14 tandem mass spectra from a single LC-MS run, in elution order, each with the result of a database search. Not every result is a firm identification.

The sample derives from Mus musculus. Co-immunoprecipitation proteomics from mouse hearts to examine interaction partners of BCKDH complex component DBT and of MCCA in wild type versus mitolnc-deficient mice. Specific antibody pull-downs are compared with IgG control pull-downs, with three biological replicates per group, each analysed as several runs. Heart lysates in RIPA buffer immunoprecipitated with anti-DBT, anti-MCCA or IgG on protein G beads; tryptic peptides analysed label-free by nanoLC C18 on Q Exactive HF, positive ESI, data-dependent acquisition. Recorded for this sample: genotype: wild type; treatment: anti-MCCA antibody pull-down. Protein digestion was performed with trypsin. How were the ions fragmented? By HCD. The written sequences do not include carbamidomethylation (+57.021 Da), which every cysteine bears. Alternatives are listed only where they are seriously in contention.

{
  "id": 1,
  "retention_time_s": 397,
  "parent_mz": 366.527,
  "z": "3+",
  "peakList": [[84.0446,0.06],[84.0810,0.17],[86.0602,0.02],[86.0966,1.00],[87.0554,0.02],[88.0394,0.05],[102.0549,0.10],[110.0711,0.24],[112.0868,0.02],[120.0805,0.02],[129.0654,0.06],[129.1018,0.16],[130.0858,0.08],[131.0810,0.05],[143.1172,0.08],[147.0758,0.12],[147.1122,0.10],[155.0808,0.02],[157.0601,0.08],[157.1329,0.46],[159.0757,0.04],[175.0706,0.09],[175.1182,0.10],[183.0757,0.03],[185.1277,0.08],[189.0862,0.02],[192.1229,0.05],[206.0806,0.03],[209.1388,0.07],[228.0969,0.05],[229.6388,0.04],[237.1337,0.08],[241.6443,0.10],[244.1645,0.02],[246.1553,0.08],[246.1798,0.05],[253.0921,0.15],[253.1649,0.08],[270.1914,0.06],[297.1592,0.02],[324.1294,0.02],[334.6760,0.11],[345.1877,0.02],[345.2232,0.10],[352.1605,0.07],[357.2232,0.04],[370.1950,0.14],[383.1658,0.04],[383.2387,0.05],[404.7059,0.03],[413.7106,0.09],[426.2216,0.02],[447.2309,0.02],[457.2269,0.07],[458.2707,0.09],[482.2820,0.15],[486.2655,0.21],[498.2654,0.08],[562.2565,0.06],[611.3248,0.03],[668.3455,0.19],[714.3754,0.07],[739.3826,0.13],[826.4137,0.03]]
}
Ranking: unassigned
Some peaks fit a peptide that may have been co-isolated: LRSEIDHVK, charge 3, m/z 366.21; its peaks: y1 147.1122, y2 246.1798, b2 270.1914, b3 357.2232, y3 383.2387, b4 486.2655, y4 498.2654, b6 714.3754

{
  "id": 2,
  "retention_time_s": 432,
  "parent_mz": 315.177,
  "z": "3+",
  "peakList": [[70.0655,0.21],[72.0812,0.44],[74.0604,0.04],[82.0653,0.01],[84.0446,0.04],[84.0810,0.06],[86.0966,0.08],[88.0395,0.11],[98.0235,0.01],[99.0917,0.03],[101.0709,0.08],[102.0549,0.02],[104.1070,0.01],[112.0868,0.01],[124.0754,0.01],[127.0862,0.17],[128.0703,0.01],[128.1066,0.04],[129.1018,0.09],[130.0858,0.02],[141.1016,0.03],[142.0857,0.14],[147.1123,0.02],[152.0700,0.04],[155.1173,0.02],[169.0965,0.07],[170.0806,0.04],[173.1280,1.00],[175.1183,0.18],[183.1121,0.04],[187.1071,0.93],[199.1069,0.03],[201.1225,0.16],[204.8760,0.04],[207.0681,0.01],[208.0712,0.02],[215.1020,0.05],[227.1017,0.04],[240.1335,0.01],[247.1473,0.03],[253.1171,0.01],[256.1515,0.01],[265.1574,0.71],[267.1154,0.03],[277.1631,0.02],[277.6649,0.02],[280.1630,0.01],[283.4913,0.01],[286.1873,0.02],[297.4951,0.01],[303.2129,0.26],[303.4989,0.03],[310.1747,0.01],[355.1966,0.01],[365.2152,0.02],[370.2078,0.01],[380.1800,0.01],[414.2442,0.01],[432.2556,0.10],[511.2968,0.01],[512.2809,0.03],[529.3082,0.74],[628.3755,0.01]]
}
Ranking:
* DVTVPEKR [99%]
Peaks accounted for:
y1: 175.1183
y2: 303.2129
y3: 432.2556
y4: 529.3082
y4(2+): 265.1574
y5: 628.3755
y6(2+): 365.2152
b2: 215.1020
y2-17: 286.1873
y3-18: 414.2442
y4-18: 511.2968
y4-18(2+): 256.1515
a1: 88.0395
a2: 187.1071
internal-VT-28: 173.1280
internal-VT-18: 183.1121
internal-PE-28: 199.1069
internal-VT: 201.1225
internal-PE: 227.1017
internal-PEK: 355.1966
immonium P: 70.0655
immonium V: 72.0812
immonium T: 74.0604
immonium E-18: 84.0446
immonium K-17: 84.0810
immonium E: 102.0549
immonium R-17: 112.0868

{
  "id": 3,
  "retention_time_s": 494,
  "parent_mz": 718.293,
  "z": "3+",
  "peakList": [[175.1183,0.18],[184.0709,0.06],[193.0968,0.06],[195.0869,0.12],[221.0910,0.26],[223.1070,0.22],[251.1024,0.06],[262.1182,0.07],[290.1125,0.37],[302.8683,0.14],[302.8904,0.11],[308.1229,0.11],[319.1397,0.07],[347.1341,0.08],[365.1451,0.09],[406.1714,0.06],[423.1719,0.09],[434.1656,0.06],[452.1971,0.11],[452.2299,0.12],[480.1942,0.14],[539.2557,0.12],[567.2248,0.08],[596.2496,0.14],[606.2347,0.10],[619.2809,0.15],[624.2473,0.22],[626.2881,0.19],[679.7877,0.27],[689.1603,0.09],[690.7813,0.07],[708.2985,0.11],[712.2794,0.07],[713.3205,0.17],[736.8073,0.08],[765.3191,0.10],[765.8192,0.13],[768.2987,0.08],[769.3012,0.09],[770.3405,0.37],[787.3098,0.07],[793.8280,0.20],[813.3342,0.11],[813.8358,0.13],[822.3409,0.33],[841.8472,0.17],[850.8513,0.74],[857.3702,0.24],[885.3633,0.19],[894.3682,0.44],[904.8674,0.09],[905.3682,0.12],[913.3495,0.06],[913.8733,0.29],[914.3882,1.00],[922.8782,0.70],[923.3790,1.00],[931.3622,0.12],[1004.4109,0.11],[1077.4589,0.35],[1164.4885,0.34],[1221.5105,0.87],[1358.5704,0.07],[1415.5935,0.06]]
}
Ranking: unidentified

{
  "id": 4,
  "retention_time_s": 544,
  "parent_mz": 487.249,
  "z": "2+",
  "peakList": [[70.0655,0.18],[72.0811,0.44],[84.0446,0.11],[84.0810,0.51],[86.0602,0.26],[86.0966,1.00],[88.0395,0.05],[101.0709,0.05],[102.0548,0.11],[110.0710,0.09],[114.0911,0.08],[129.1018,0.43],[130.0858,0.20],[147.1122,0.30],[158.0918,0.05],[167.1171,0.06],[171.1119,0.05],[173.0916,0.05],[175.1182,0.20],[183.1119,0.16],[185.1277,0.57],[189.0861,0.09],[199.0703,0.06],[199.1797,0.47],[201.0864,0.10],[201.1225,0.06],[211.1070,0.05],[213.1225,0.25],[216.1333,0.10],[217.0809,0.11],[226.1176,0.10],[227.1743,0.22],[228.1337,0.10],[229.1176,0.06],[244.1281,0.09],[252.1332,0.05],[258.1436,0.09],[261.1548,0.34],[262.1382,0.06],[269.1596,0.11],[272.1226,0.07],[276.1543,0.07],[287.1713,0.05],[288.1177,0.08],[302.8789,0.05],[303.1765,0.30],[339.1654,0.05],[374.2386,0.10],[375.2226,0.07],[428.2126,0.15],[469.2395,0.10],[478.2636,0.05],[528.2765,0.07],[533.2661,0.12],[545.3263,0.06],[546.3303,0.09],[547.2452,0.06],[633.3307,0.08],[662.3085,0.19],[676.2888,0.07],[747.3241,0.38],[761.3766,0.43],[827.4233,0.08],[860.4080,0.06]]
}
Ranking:
* IIAEADGER [85%]
Peaks accounted for:
y1: 175.1182
y5: 547.2452
y6: 676.2888
y7: 747.3241
y8: 860.4080
b2: 227.1743
y1-17: 158.0918
a2: 199.1797
internal-AEA: 272.1226
immonium E-18: 84.0446
immonium L/I: 86.0966
immonium D: 88.0395
immonium E: 102.0548

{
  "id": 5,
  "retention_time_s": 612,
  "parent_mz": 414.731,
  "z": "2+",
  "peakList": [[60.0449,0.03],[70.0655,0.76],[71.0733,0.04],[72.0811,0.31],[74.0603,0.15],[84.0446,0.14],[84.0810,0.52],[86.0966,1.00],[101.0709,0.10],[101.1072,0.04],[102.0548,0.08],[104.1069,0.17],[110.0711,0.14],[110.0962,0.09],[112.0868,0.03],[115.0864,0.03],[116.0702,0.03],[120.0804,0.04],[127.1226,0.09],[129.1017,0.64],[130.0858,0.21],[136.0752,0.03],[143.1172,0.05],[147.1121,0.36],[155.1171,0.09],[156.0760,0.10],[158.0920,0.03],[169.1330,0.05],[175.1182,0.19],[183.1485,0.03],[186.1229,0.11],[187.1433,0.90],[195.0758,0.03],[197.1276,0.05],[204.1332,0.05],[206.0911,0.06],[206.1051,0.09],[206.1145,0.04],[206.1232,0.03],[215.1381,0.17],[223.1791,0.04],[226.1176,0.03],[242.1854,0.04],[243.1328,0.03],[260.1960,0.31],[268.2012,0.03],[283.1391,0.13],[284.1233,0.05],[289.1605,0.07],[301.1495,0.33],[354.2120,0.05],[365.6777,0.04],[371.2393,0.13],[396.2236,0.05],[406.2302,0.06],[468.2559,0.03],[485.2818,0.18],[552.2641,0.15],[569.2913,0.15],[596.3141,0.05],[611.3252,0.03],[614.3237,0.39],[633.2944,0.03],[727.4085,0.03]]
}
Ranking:
* TLENPVR [95%]
Peaks accounted for:
y1: 175.1182
y3: 371.2393
y4: 485.2818
y5: 614.3237
y6: 727.4085
b2: 215.1381
y1-17: 158.0920
y3-17: 354.2120
y4-17: 468.2559
y5-18: 596.3141
b2-18: 197.1276
a1: 74.0603
a2: 187.1433
internal-LE: 243.1328
immonium P: 70.0655
immonium V: 72.0811
immonium E-18: 84.0446
immonium L/I: 86.0966
immonium E: 102.0548
immonium R-17: 112.0868

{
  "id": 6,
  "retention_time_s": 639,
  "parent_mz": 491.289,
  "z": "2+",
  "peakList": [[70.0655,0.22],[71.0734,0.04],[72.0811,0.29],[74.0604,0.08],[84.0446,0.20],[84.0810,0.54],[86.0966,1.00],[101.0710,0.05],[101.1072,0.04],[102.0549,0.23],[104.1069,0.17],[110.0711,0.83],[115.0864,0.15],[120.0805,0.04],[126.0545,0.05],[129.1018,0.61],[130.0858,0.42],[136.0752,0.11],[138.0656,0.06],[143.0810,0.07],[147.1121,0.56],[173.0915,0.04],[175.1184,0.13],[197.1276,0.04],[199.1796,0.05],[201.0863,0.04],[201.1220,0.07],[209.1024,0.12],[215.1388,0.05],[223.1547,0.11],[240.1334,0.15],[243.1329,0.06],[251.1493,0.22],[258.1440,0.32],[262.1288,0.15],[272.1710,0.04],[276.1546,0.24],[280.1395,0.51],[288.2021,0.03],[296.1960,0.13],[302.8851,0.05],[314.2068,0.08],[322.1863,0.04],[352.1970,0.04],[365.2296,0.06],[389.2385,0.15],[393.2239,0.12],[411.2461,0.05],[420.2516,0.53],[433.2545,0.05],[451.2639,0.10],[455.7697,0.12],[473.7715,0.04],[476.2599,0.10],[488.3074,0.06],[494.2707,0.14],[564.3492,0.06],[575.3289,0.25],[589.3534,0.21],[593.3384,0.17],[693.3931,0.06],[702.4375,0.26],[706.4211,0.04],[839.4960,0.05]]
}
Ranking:
* LHALSLAEK [15%]
* LHALSALEK [10%]
Peaks accounted for (best match):
y1: 147.1121
y2: 276.1546
b2: 251.1493
b3: 322.1863
b7: 706.4211
y1-18: 129.1018
y1-17: 130.0858
y2-18: 258.1440
a2: 223.1547
internal-LSL-18: 296.1960
internal-LSL: 314.2068
immonium E-18: 84.0446
immonium K-17: 84.0810
immonium L/I: 86.0966
immonium K: 101.1072
immonium E: 102.0549
immonium H: 110.0711

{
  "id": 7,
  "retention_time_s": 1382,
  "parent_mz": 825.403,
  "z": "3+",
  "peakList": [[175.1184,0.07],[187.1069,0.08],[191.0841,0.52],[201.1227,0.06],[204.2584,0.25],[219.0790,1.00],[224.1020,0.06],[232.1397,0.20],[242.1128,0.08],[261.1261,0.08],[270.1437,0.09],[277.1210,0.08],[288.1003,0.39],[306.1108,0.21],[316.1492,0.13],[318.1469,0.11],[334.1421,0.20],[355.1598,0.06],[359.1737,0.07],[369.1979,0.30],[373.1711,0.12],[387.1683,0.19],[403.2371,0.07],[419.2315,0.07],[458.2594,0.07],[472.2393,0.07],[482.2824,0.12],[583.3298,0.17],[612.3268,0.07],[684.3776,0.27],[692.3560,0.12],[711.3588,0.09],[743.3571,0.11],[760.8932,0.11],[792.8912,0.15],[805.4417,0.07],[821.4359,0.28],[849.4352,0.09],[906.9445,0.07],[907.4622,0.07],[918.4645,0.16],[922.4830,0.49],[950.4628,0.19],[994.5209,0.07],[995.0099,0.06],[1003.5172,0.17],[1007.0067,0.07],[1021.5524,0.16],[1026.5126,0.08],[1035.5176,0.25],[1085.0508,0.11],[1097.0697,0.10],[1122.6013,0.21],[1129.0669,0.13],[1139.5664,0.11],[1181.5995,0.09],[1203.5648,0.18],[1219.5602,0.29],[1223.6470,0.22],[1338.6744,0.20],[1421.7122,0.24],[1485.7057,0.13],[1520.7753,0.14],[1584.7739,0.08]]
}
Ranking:
* M[+15.9949]ASVGLSDIVM[+15.9949]DTTVTHTTIHGR [99%]
Peaks accounted for:
y1: 175.1184
y2: 232.1397
y3: 369.1979
y4: 482.2824
y5: 583.3298
y6: 684.3776
y7: 821.4359
y8: 922.4830
y9: 1021.5524
y10: 1122.6013
y11: 1223.6470
y11(2+): 612.3268
y12: 1338.6744
y13: 1485.7057
y13(2+): 743.3571
y14: 1584.7739
y14(2+): 792.8912
y15(2+): 849.4352
y16(2+): 906.9445
y17(2+): 950.4628
y18(2+): 1007.0067
y19(2+): 1035.5176
y20(2+): 1085.0508
b2: 219.0790
b3: 306.1108
y13-64: 1421.7122
y13-64(2+): 711.3588
y14-64: 1520.7753
y14-64(2+): 760.8932
y17-64(2+): 918.4645
y19-64(2+): 1003.5172
y19-18(2+): 1026.5126
b3-64: 242.1128
b3-18: 288.1003
b4-18: 387.1683
a2: 191.0841
internal-SV: 187.1069
internal-LS: 201.1227
internal-LSD: 316.1492
internal-GLSD: 373.1711

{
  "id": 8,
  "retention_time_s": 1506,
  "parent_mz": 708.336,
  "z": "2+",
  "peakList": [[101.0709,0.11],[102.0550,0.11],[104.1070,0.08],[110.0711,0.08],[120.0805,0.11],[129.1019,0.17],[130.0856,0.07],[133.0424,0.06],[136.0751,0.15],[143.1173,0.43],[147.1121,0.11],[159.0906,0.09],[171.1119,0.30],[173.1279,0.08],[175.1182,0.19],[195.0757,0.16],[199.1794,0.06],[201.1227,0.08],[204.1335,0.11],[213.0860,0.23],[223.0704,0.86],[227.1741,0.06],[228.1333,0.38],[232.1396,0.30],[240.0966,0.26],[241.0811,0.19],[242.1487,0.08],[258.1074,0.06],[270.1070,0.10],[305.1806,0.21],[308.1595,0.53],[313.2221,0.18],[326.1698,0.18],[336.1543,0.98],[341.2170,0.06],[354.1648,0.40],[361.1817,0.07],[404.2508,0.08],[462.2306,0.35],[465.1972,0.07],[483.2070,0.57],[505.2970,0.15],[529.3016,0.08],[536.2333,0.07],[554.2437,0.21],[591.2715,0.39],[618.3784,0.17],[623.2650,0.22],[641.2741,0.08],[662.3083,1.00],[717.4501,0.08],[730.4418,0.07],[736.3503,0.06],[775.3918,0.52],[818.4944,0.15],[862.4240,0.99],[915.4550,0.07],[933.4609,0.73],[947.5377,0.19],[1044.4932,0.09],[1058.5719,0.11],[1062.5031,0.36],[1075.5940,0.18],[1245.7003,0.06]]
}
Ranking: not identified
Some peaks fit a peptide that may have been co-isolated: VAGIQETVLTVTGK, charge 2, m/z 708.41; its peaks: y1 147.1121, b2 171.1119, y2 204.1335, b3 228.1333, y3 305.1806, b4 341.2170, y4 404.2508, y5 505.2970, y6 618.3784, y7 717.4501, y8 818.4944, y9 947.5377, y10 1075.5940, y12 1245.7003

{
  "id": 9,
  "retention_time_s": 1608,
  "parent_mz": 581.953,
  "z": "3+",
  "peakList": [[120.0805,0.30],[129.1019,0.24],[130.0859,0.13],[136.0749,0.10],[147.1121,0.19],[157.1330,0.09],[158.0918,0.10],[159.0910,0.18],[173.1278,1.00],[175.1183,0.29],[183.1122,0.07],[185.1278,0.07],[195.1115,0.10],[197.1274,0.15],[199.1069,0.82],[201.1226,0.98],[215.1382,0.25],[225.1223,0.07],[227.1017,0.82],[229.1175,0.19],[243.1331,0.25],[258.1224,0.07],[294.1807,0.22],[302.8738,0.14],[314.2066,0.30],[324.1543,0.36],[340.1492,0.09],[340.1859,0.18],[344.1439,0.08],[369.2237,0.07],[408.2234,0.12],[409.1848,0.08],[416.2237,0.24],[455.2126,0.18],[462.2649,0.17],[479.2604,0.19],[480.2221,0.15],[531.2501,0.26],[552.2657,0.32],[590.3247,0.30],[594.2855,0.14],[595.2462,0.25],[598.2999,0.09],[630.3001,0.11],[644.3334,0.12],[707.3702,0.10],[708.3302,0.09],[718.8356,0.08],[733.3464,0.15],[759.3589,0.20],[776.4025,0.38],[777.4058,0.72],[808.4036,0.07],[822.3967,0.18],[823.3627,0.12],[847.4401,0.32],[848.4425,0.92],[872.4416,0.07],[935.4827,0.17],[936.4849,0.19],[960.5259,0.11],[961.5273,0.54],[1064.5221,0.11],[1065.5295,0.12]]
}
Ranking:
* EILEPPEIDLDASM[+15.9949]R [90%]
Peaks accounted for:
y1: 175.1183
y3: 409.1848
y4: 480.2221
y5: 595.2462
y6: 708.3302
y7: 823.3627
y11(2+): 630.3001
b2: 243.1331
b7: 808.4036
y1-17: 158.0918
y4-64: 416.2237
y5-64: 531.2501
y6-64: 644.3334
y7-64: 759.3589
y8-64: 872.4416
y11-64(2+): 598.2999
b2-18: 225.1223
a2: 215.1382
Probably co-isolated: SLLAWQSLSR, charge 2, m/z 580.82; its peaks: b2 201.1226, b3 314.2066, y4 462.2649, y5 590.3247, y6 776.4025, y7 847.4401, y8 960.5259

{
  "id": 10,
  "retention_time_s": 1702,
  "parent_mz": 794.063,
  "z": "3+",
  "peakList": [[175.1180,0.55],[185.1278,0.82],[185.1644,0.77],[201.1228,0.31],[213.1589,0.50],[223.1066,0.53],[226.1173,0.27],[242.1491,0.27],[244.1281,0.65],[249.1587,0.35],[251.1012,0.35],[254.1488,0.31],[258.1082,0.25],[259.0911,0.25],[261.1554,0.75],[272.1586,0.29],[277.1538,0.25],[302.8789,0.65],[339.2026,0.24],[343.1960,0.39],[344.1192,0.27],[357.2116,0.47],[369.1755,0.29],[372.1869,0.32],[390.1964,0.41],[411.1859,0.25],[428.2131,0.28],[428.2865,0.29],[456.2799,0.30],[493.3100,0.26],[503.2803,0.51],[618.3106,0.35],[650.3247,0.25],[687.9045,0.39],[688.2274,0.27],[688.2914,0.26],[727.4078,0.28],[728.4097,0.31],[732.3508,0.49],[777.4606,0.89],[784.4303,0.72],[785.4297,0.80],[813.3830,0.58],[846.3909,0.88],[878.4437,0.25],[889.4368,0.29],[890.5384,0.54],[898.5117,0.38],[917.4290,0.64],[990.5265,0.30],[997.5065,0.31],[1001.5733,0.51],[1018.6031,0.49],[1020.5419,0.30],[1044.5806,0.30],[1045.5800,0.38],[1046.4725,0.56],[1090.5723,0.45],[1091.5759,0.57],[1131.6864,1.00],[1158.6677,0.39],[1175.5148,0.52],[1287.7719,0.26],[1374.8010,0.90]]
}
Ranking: no confident match
Some peaks fit a peptide that may have been co-isolated: VISGVLQLGNIAFKK, charge 2, m/z 793.98; its peaks: b2 213.1589, b4 357.2116, b5 456.2799, y4 493.3100, y7 777.4606, y9 1018.6031, y10 1131.6864, y12 1287.7719

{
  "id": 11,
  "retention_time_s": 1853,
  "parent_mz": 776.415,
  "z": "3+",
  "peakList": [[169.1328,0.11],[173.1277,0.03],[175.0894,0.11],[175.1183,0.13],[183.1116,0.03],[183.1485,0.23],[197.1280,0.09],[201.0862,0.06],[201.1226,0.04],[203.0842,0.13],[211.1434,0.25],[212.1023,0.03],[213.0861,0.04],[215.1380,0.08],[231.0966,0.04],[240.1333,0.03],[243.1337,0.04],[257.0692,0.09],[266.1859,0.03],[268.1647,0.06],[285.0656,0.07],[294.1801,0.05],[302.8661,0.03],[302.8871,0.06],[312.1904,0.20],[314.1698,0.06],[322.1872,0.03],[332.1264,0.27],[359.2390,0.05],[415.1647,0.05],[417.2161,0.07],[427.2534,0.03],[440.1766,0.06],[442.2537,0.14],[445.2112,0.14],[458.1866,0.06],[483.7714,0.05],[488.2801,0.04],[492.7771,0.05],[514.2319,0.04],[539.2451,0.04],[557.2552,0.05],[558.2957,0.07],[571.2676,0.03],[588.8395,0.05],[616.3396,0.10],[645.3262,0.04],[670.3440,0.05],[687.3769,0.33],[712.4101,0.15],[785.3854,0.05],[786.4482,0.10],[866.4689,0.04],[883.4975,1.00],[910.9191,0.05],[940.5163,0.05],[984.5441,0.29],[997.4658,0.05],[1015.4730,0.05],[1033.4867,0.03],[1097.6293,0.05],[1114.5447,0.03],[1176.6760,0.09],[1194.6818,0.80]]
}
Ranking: unknown

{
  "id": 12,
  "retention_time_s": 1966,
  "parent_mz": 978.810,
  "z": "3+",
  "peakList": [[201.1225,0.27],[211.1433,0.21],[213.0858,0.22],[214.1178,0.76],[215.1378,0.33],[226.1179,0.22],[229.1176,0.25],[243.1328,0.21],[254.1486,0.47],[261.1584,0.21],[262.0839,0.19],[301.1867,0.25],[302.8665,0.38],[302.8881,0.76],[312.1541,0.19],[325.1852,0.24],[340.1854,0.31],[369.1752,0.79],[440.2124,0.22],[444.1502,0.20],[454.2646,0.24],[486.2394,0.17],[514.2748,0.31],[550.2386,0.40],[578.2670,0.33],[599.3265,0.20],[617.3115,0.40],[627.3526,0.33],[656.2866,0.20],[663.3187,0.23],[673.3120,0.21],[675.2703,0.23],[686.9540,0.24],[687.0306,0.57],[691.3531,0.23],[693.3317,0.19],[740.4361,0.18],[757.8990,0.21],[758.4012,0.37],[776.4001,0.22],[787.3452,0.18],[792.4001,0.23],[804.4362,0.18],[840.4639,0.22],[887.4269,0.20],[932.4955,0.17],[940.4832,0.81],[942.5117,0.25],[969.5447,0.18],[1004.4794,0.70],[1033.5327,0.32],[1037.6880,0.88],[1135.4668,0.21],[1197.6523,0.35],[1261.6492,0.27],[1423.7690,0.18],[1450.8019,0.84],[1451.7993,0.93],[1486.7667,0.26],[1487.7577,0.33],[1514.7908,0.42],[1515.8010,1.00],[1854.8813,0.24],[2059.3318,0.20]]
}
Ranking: unassigned

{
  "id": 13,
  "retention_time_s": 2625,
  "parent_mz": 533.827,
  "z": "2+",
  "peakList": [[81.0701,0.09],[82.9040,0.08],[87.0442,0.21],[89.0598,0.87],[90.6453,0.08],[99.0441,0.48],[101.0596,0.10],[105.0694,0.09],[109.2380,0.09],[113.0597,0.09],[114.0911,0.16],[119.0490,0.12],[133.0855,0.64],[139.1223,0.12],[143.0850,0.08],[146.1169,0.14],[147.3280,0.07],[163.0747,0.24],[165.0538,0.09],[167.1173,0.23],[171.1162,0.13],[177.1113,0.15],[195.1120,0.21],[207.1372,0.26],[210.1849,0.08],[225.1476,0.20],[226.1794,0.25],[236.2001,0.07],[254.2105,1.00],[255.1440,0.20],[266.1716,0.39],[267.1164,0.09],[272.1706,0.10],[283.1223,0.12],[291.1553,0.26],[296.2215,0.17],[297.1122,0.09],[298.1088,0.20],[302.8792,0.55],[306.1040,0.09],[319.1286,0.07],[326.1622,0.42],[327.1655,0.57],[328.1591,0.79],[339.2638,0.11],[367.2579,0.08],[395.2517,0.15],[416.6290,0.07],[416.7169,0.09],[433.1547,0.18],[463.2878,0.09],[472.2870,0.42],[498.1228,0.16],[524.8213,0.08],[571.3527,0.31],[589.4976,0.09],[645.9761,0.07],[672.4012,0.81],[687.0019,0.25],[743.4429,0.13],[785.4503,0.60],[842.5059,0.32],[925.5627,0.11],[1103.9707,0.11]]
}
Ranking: none found

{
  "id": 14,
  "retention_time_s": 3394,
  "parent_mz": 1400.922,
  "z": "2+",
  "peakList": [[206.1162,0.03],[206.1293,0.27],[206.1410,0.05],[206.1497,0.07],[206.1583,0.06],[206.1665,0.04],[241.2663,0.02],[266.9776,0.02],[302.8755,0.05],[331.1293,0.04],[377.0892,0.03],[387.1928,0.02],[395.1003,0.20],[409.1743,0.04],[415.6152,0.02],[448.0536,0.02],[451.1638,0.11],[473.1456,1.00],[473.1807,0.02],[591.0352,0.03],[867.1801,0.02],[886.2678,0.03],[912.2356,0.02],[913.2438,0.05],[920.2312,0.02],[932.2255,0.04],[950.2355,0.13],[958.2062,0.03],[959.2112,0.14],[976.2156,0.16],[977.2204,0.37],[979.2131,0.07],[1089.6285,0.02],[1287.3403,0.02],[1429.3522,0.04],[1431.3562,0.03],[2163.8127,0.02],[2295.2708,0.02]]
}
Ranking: no reliable match